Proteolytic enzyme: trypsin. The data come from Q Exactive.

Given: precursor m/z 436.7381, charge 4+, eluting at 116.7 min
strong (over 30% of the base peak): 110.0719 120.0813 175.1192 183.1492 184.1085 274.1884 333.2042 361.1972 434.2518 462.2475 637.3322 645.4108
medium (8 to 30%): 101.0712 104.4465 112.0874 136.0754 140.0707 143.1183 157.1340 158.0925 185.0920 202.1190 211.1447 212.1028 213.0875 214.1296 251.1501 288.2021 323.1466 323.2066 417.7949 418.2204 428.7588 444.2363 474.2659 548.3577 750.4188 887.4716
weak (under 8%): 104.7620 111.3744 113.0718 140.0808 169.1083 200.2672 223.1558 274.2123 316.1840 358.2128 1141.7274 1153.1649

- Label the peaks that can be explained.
  y1 (175.12), y2 (274.19), y3^2 (202.12), y4 (474.27), y5 (637.33), y6 (750.42), y7 (887.47), y7^2 (444.24), b2 (214.13), b3 (361.20), b4 (462.25), y1-NH3 (158.09), a3 (333.20), a4 (434.25), int. PL-CO (183.15), int. PL (211.14), int. HL-CO (223.16), int. HL (251.15), int. GQH (323.15), imm. Q (101.07), imm. H (110.07), imm. R-NH3 (112.09), imm. F (120.08), imm. Y (136.08)

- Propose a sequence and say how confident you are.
  RGFTPLGQHLYAEVR
Certainty: 99%

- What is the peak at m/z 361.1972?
  Assignment for m/z 361.1972: b3, i.e. the first 3 residues (RGF), charge 1+.

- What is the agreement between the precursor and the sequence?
  The computed m/z is 436.7377; the error is therefore +0.9 ppm.

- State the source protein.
  Large ribosomal subunit protein uL15 (rplO, Q7WRA4), residues 67 to 81.